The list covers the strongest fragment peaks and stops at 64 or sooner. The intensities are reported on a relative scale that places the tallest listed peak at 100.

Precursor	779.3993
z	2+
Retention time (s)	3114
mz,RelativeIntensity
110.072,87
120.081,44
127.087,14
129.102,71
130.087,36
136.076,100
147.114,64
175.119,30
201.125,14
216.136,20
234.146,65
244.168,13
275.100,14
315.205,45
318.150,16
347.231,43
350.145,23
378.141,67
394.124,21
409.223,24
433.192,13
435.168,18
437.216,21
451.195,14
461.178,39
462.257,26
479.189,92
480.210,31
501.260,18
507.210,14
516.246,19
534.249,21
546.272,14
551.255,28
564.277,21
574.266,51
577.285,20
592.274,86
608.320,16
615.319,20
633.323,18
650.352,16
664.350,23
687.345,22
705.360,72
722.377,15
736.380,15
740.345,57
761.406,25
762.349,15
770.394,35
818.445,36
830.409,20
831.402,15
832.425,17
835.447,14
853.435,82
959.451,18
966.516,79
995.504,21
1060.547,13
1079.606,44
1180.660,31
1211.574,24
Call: EQ(-17.03)HTLIIYDDLSK, probability 70% or something unlisted, probability 30%
Matched peaks:
* 110.07 = Imm-H
* 129.10 = y1-H2O
* 130.09 = y1-NH3
* 136.08 = Imm-Y
* 147.11 = y1
* 201.13 = internal LS
* 216.14 = y2-H2O
* 234.15 = y2
* 347.23 = y3
* 350.15 = a3
* 378.14 = b3
* 394.12 = internal YDD
* 451.20 = a4
* 461.18 = b4-H2O
* 462.26 = y4
* 479.19 = b4
* 507.21 = internal IYDD
* 564.28 = a5
* 574.27 = b5-H2O
* 577.29 = y5
* 592.27 = b5
* 650.35 = y11-H2O 2+
* 687.35 = b6-H2O
* 705.36 = b6
* 740.35 = y6
* 770.39 = precursor-H2O 2+
* 818.45 = b7
* 853.44 = y7
* 966.52 = y8
* 1079.61 = y9
* 1180.66 = y10
* 1211.57 = b10

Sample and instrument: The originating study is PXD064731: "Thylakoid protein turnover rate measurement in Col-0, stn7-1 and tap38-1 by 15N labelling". Sample from Arabidopsis thaliana. Recorded for this sample: strain: Col-0; genotype: wild type; treatment: 15N metabolic labelling. Proteolytic enzyme: trypsin. Spectra were acquired by HCD fragmentation; the instrument was Orbitrap Exploris 240.